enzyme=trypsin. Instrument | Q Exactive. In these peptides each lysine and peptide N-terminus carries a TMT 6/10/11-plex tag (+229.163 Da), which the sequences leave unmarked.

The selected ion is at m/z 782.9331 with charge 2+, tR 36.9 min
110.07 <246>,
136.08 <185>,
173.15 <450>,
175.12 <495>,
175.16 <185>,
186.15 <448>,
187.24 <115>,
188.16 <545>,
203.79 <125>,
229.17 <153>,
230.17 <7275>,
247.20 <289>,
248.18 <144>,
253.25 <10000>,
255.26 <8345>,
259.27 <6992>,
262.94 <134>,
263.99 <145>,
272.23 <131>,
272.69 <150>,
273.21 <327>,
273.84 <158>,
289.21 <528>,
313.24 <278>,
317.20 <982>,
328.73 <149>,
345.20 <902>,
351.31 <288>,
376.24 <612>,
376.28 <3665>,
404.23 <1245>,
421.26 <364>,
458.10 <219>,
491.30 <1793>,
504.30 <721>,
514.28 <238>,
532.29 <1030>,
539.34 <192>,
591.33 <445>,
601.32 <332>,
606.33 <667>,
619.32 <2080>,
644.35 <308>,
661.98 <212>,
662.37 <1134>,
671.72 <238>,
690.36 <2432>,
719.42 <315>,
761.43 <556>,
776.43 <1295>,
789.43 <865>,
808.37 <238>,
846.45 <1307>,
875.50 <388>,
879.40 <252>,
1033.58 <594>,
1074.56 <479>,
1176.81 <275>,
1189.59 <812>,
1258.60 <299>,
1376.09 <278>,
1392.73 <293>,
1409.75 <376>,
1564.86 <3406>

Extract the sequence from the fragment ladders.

The precursor m/z of 782.9331 at charge 2+ translates to a neutral mass of 1563.852 Da.

y series read C-terminus first; origin at water plus a proton (19.018):
y1 376.28: +357.26 = K(+229.16)
y2 491.30: +115.02 = D
y3 606.33: +115.03 = D
y4 719.42: +113.09 = L/I
y5 776.43: +57.01 = G
y6 875.50: +99.07 = V
y8 1033.58: +158.08 = perhaps A + S, or G + T (order unknown)
Delta (MH+ - last y): 531.28 = a gap, not read here

Beginning at a proton (1.007), read the b ions from the N-terminus:
b1 317.20: +316.19 = S with the terminal +229.16
b2 404.23: +87.03 = S
b3 532.29: +128.06 = Q
b4 619.32: +87.03 = S
b5 690.36: +71.04 = A
b6 789.43: +99.07 = V
b7 846.45: +57.02 = G
b9 1074.56: +228.11 = perhaps D + L/I, or E + V, or M + P (order unknown)
b10 1189.59: +115.03 = D
Whole peptide (MH+, less water) minus the last b ion: 357.26 = K(+229.16)

The spectrum matches SSQSAVGLDDK, whose calculated mass is 1563.851 Da. The masses do not tell L from I, so that choice is not read from the ladders.

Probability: 0.99
Annotated peaks:
tag ion	230.17
y1	376.28
precursor	1564.86
b5	690.36
b4	619.32
y2	491.30
b7	846.45
y5	776.43
b2	404.23
a5	662.37
b3	532.29
b1	317.20
b6	789.43
b10	1189.59
a3	504.30
y3	606.33
a2	376.24
y8	1033.58
a6	761.43
a1	289.21
b9	1074.56
a4	591.33
y6	875.50
b4-H2O	601.32
y4	719.42
b3-H2O	514.28